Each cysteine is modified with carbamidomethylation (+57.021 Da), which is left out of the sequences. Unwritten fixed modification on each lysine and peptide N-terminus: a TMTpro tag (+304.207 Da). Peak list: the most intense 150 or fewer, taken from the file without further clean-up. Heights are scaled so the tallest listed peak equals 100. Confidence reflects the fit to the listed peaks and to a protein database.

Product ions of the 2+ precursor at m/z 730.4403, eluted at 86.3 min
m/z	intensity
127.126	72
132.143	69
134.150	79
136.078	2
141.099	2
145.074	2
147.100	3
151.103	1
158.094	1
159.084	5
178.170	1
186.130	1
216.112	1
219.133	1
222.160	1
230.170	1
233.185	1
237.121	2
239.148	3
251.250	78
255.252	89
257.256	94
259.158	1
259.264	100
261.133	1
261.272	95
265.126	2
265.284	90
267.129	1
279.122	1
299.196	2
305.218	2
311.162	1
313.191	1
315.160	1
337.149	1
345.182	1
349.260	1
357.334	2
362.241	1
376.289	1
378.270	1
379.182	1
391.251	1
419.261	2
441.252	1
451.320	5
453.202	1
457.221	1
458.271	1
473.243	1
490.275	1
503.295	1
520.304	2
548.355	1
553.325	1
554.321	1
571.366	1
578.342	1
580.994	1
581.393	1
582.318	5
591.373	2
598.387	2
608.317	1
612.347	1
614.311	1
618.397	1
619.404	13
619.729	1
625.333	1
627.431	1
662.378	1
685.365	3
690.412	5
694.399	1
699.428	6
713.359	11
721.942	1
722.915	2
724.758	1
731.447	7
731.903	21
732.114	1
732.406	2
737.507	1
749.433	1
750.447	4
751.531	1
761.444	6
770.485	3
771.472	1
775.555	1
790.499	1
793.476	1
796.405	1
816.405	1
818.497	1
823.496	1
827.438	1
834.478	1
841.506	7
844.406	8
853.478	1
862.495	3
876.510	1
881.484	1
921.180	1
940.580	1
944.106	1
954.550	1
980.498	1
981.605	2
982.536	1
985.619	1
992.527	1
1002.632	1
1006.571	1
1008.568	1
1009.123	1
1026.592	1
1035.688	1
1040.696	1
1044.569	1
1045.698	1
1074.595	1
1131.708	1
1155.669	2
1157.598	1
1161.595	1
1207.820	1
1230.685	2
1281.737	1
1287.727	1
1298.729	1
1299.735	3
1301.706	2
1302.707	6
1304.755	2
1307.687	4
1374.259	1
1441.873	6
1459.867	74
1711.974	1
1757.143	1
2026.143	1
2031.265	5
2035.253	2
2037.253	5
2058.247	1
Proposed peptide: TNVAATFK
P(correct): 85%
Theoretical neutral mass: 1458.8692 Da; Mass error: -2.1 ppm; Matched intensity: 31%; Measured neutral mass: 1458.866 Da; Residues the ladder does not order: T1-N2
Peak labels: 127.126 = reporter; 132.143 = reporter; 134.150 = reporter; 378.270 = a1; 451.320 = y1; 520.304 = b2; 591.373 = a3; 598.387 = y2; 690.412 = b4; 699.428 = y3; 761.444 = b5; 770.485 = y4; 823.496 = y5-18; 841.506 = y5; 862.495 = b6; 940.580 = y6; 992.527 = b7-17; 1459.867 = precursor

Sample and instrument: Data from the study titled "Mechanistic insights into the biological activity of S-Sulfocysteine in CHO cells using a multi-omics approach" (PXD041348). Origin (species): Cricetulus griseus. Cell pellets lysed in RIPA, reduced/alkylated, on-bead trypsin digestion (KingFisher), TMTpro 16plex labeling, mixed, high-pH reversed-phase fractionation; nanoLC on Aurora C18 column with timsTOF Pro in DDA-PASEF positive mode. Sample details: run type: fraction series; strain: CHO-K1 GS; material: cells; extract: tryptic peptides, high pH reversed-phase fraction; fraction: fraction 4. Digested with trypsin. The data come from timsTOF Pro.